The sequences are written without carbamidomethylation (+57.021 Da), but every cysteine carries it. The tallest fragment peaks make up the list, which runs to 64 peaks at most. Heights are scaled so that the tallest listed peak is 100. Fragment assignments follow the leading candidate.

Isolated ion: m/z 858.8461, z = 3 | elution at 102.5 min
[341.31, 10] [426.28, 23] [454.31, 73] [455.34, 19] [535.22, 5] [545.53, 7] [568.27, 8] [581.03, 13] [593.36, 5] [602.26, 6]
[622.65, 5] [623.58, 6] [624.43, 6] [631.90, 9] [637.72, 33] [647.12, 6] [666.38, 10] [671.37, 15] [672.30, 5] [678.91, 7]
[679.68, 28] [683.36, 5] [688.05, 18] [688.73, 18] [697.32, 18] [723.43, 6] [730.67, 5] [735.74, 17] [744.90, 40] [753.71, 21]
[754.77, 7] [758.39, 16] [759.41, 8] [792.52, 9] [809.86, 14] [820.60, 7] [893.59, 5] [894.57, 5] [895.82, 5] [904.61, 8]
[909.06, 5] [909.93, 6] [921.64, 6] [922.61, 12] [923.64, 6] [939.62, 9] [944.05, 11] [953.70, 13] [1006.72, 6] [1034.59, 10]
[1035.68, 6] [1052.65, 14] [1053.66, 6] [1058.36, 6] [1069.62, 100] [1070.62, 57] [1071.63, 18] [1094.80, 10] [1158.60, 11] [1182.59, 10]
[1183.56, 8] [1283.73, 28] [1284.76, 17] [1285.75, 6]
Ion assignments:
671.37 y6+
758.39 y7+ +S
1069.62 y10+ +PDV
1182.59 y11+ +L
1283.73 y12+ +T
341.31 b3+ +RIA
454.31 b4+ +I
893.59 b8+
1006.72 b9+ +I
697.32 b13++
753.71 b14++ +L
909.06 b17++ +PDV
1058.36 b20++ +SPN
809.86 b23+++ +AKI
939.62 y18-H2O++
637.72 b12-H2O++
688.05 b13-H2O++
944.05 b18-NH3++ or b18-H2O++
455.34 b4+ M+1
672.30 y6+ M+1
759.41 y7+ M+1
1070.62 y10+ M+1
1183.56 y11+ M+1
1284.76 y12+ M+1
Interpretation: RIAIPKTLIATITLPDVSPNAKIE [good, 90%]
Formula: C117H204N30O34; Precursor error: +0.3 ppm; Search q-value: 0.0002; Neutral mass: 2573.516 Da; Order not fixed by the main ion series: R1-A3, P5-L8, A10-I12, P15-V17, P19-N20, A21-I23

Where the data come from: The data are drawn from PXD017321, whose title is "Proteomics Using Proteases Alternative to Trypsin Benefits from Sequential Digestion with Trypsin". Organism(s): Schizosaccharomyces pombe OY26. The sample: strain: oy26; material: whole cell lysate; extract: in-gel digest with GluC. Enzymatic digestion was performed using Glu-C. The mass spectrometer used was LTQ Orbitrap Elite, with CID as the fragmentation method. Fragment masses are of low resolution, good to about 0.5 m/z.